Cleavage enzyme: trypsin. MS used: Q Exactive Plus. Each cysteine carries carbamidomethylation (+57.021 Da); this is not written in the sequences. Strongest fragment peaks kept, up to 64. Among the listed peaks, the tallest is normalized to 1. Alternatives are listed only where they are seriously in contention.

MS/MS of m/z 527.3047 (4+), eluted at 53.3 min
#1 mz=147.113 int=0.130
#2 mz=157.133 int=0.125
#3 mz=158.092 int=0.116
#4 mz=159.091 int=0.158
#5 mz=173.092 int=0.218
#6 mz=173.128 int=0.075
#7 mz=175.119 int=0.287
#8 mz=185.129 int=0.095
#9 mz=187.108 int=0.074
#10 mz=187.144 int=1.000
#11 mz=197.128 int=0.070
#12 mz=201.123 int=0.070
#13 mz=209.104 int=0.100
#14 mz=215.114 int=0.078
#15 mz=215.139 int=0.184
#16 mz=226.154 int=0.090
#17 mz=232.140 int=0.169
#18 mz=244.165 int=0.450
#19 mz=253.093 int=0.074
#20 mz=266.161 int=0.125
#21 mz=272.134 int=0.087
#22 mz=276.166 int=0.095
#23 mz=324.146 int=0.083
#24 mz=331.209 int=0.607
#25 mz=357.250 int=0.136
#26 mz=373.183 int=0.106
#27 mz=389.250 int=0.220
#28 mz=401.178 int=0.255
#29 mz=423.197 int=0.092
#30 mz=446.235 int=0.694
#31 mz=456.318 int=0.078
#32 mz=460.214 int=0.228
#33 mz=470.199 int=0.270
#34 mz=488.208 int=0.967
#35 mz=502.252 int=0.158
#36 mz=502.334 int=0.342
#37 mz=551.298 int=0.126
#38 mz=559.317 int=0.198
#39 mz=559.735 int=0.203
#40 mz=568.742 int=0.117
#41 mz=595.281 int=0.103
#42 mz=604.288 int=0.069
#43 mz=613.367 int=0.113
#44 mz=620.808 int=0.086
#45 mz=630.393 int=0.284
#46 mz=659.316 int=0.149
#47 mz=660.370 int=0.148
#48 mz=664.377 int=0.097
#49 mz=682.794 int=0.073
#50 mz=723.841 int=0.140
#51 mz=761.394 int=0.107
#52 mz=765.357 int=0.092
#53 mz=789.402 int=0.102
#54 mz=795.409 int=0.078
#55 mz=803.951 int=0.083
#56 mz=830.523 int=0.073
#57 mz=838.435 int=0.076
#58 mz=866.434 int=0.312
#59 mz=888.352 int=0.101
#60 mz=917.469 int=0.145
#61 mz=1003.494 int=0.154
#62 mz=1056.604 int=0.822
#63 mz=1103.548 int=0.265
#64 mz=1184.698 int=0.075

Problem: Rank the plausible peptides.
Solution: TLTALGLDHKPESIQLITR, probability 99%

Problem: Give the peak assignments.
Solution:
  158.09 y1-NH3
  175.12 y1
  187.14 a2
  197.13 b2-H2O
  215.14 b2
  276.17 y2
  389.25 y3
  423.20 internal GLDH
  502.33 y4
  613.37 y5-NH3
  630.39 y5
  803.95 y14(2+)
  1056.60 y9
  1184.70 y10
Looks chimeric with: RDESPPLAHWQETLDVGR, charge 4, m/z 527.27; its peaks: y2 232.14, b2 272.13, y3 331.21, b3 401.18, y4 446.24, b4 488.21, y5 559.32, y6 660.37, b8 866.43, y8 917.47, b9 1003.49, y9 1103.55